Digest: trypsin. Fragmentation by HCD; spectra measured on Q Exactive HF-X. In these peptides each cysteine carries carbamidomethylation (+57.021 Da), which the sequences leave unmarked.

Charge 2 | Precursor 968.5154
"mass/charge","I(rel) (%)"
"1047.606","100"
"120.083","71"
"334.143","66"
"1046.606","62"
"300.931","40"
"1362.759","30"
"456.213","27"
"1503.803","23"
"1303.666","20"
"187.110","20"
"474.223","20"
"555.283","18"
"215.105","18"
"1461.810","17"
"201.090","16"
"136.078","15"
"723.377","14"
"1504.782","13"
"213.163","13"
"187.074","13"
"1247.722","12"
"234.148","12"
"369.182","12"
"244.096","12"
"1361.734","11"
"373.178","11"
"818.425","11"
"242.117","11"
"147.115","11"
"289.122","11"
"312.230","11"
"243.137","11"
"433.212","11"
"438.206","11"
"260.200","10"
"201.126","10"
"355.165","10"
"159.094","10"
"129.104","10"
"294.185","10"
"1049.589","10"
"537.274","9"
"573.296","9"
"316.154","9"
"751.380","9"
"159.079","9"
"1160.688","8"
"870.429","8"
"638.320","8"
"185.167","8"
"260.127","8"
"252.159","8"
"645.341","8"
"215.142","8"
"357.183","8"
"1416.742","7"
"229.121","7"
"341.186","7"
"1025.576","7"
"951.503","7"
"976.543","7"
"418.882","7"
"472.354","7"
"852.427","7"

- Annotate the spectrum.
  147.115 y1 +K; 260.200 y2 +L; 472.354 y4 +LV; 1025.576 y8; 1303.666 y10 +DY; 1416.742 y11 +I; 1503.803 y12 +S; 187.074 b2 +DA; 334.143 b3 +F; 433.212 b4 +V; 129.104 y1-H2O; 159.079 a2; 316.154 int SID; 120.083 immonium F; 136.078 immonium Y

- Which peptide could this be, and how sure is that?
  DAFVSIDYQDYFLVLK
Chance of being right: 90%
Could also be: none

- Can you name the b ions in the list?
  b2, b3 and b4.

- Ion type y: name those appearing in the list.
  y1, y2, y4, y8, y10, y11 and y12.

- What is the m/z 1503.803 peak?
  The ion observed at m/z 1503.803 is y12. It represents the last 12 residues (SIDYQDYFLVLK), charge 1+.